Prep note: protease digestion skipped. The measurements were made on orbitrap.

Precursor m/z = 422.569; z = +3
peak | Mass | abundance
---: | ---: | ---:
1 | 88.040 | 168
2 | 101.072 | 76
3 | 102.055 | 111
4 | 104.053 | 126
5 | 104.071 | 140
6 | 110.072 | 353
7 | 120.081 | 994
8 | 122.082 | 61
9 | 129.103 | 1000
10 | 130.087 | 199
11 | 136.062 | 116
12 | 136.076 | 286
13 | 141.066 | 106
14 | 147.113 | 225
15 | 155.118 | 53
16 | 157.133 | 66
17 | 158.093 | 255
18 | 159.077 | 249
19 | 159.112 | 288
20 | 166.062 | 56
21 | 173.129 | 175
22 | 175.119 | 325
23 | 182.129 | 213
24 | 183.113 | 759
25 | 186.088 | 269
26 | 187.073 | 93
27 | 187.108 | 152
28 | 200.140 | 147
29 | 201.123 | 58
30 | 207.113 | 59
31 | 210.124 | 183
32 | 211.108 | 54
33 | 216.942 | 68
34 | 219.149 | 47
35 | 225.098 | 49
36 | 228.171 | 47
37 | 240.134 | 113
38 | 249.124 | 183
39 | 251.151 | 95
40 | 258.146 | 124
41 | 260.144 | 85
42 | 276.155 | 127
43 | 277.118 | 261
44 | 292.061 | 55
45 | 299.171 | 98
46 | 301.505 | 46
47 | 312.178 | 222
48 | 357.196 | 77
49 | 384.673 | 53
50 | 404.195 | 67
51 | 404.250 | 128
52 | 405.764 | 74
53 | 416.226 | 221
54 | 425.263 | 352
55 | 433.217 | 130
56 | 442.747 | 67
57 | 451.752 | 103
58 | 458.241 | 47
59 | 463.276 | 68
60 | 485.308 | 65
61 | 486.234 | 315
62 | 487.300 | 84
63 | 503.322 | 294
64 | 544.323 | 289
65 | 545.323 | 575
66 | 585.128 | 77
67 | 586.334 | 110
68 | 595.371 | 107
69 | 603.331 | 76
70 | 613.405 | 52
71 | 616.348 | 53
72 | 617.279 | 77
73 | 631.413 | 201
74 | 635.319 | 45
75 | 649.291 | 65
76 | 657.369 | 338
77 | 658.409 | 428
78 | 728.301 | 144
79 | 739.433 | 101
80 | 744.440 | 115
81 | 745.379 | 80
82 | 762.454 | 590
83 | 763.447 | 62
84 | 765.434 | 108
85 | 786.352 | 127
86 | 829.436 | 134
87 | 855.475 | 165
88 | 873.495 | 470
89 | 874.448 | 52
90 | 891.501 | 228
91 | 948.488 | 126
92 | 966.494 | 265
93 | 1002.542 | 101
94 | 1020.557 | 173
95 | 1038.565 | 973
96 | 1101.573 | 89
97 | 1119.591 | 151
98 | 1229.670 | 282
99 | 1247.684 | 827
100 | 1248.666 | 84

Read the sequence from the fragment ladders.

A neutral mass of 1264.685 Da follows from the precursor at m/z 422.569 with charge 3+.

Series: y; read from: C-terminus; start: water plus a proton (19.018):
y1 147.113: +128.095 = K
y2 276.155: +129.042 = E
y3 404.250: +128.095 = K
y4 503.322: +99.072 = V
y5 631.413: +128.091 = K
y6 762.454: +131.041 = M
y7 891.501: +129.047 = E
y8 1038.565: +147.064 = F
The whole peptide (MH+) lies 227.13 above the last y ion, matching a gap that fits A + R, or L/I + N, or Q + V (order open)

So far the sequence reads <gap 227.13>FEMKVKEK, with masses in place of the unread parts.

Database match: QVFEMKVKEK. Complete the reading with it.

Gap 227.13 -> QV (227.127)
Whole peptide: calculated 1264.685 Da, measured 1264.685.

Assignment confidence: 0.99
Peak identities: a1 101.07, imm E 102.06, imm M 104.05, imm F 120.08, y1-H2O 129.10, y1-NH3 130.09, y1 147.11, a2 200.14, b2-H2O 210.12, b2-NH3 211.11, y2-H2O 258.15, y2 276.16, b3-H2O 357.20, y3 404.25, y4-H2O 485.31, b4-H2O 486.23, y4 503.32, y5-H2O 613.41, b5-H2O 617.28, y5 631.41, y6-H2O 744.44, y6 762.45, y7-H2O 873.50, y7 891.50, y8-H2O 1020.56, y8 1038.57, b9-H2O 1101.57, b9 1119.59
Probable second peptide in the scan: DAIHSM(ox)GLIHR/3 at m/z 422.55, with y1 175.12, b2 187.07, y2 312.18, y3 425.26, y5 595.37, b7 728.30, y7 829.44, y8 966.49